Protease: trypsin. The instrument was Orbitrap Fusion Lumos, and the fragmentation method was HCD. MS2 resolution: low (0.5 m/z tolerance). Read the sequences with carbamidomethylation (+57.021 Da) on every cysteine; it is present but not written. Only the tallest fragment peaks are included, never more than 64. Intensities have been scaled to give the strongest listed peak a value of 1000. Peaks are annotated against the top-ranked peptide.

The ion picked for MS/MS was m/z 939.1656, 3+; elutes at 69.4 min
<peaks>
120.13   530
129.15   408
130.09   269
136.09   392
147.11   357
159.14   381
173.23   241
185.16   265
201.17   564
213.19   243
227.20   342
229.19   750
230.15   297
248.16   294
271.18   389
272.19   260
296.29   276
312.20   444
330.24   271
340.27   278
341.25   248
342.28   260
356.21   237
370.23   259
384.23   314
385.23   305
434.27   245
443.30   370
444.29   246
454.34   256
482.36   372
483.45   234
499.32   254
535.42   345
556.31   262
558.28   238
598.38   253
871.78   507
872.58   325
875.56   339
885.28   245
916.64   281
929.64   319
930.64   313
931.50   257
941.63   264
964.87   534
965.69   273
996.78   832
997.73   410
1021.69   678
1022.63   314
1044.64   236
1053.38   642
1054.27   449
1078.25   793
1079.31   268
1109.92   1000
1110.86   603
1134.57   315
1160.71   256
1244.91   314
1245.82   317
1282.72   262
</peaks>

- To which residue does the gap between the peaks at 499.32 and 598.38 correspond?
  The spacing of 99.06 matches valine (V), whose residue mass is 99.07.

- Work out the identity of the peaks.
  147.11 (y1); 248.16 (y2); 434.27 (y3); 535.42 (y4); 875.56 (y15++); 996.78 (y17++); 1053.38 (y18++); 1109.92 (y19++); 1244.91 (y22++); 229.19 (b2); 499.32 (b5); 598.38 (b6); 356.21 (b7++); 129.15 (y1-H2O); 201.17 (a2); 120.13 (F immonium); 159.14 (W immonium)

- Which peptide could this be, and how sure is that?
  VEVGNVLILECFVNGRPSPTVTWTK - almost certain

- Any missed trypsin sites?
  There are none.

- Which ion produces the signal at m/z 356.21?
  What appears at m/z 356.21 is b7++, namely the first 7 residues (VEVGNVL), charge 2+.